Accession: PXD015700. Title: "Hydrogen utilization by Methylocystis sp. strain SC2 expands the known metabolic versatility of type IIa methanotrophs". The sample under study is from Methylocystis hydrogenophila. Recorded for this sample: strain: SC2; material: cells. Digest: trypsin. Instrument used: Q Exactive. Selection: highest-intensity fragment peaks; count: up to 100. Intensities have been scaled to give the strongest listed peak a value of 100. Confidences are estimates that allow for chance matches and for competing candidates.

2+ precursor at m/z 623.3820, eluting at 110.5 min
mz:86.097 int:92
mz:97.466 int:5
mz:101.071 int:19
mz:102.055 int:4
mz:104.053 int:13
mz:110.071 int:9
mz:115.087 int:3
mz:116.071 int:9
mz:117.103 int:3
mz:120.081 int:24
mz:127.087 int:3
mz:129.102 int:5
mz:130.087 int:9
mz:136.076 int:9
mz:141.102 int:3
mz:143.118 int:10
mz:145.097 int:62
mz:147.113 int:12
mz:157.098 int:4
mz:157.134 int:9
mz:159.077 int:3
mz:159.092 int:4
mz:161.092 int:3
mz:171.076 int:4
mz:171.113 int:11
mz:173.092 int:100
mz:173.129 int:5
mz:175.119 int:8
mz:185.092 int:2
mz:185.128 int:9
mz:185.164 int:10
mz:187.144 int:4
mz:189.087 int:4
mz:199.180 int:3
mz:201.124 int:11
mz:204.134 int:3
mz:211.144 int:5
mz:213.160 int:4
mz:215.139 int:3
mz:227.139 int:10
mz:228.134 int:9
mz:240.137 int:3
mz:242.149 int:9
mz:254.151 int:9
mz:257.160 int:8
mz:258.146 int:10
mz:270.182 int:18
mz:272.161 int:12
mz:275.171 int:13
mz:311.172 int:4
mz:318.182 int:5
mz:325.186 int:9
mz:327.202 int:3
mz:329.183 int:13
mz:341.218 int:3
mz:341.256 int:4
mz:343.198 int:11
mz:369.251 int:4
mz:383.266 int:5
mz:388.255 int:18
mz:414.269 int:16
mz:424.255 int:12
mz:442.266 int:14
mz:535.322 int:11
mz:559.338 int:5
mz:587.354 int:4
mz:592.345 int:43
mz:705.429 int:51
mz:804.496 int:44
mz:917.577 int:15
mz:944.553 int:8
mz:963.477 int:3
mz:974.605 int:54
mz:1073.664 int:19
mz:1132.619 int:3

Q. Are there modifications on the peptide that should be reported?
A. None to report.

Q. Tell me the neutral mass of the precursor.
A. 1244.749 Da [(m/z − 1.00728) × 2].

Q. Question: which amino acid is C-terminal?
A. K (lysine).

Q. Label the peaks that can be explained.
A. 147.113 [y1], 275.171 [y2], 388.255 [y3], 535.322 [y4], 592.345 [y5], 705.429 [y6], 804.496 [y7], 917.577 [y8], 974.605 [y9], 1073.664 [y10], 173.092 [b2], 272.161 [b3], 329.183 [b4], 442.266 [b5], 129.102 [y1-H2O], 130.087 [y1-NH3], 257.160 [y2-H2O], 258.146 [y2-NH3], 254.151 [b3-H2O], 311.172 [b4-H2O], 424.255 [b5-H2O], 145.097 [a2], 414.269 [a5], 143.118 [internal AV-CO], 157.098 [internal VG], 171.113 [internal AV], 185.164 [internal LV-CO], 213.160 [internal LV], 228.134 [internal AVG], 242.149 [internal LQ], 270.182 [internal VGL], 318.182 [internal LGF], 341.218 [internal AVGL], 369.251 [internal VGLV], 383.266 [internal GLVL], 86.097 [imm. L/I], 101.071 [imm. Q], 120.081 [imm. F]

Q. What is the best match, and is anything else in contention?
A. {"TAVGLVLGFLQK": 0.99}

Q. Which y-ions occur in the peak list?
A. y1, y2, y3, y4, y5, y6, y7, y8, y9 and y10.

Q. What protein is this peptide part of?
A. DUF2267 domain-containing protein (F7D13_16285, A0ABX6EMB4, Methylocystis rosea), residues 21 to 32 (other genes whose proteins hold it: 1).

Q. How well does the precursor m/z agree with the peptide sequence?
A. From the calculated m/z, 623.3819, an error of +0.2 ppm follows.